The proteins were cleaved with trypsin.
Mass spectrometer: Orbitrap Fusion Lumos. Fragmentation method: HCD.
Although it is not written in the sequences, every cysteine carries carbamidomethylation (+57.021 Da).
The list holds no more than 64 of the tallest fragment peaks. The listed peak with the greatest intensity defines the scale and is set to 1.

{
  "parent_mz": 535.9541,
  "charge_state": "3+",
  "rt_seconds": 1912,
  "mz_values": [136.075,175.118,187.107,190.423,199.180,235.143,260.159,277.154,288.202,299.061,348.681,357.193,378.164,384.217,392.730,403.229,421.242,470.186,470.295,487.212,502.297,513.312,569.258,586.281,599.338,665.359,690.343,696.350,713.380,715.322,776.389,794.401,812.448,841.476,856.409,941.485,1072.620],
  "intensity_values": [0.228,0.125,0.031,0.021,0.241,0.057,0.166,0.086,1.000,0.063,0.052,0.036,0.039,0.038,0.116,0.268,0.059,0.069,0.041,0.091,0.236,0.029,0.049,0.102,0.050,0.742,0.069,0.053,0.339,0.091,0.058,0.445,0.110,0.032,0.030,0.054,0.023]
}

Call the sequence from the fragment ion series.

The uncharged mass of the precursor at m/z 535.9541 (3+) is 1604.840 Da.

y-ion ladder, read starting at the C-terminus, from H2O plus a proton (19.018):
y1 175.118: +156.100 = R
y2 288.202: +113.084 = L/I
y3 403.229: +115.027 = D
y4 502.297: +99.068 = V
y5 665.359: +163.062 = Y
y6 794.401: +129.042 = E
The last y ion falls 811.45 short of MH+, which corresponds to an unread stretch

Stepping through the b ions from the N-terminus, beginning from a proton (1.007):
b(n) 470.295: +469.288 = an unread stretch
b(n) 599.338: +129.043 = E
b(n) 713.380: +114.042 = N
b(n) 812.448: +99.068 = V
b(n) 941.485: +129.037 = E

That gives [gap 469.288]ENVEYVDLR; these steps do not settle the rest. Read L as L or I.

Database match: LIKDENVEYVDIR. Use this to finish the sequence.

The gap of 469.288 is LIKD, calculated 469.290.
Its calculated mass is 1604.841 Da, and the precursor gives 1604.840.

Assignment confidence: 99%
Labelled peaks: 175.118: y(1) | 288.202: y(2) | 403.229: y(3) | 502.297: y(4) | 665.359: y(5) | 794.401: y(6) | 690.343: y(11)^2 | 470.295: b(4) | 599.338: b(5) | 713.380: b(6) | 357.193: b(6)^2 | 812.448: b(7) | 941.485: b(8) | 776.389: y(6)-H2O | 696.350: b(6)-NH3 | 348.681: b(6)-NH3^2 | 199.180: a(2) | 378.164: internal-YVD | 487.212: internal-KDEN | 136.075: imm Y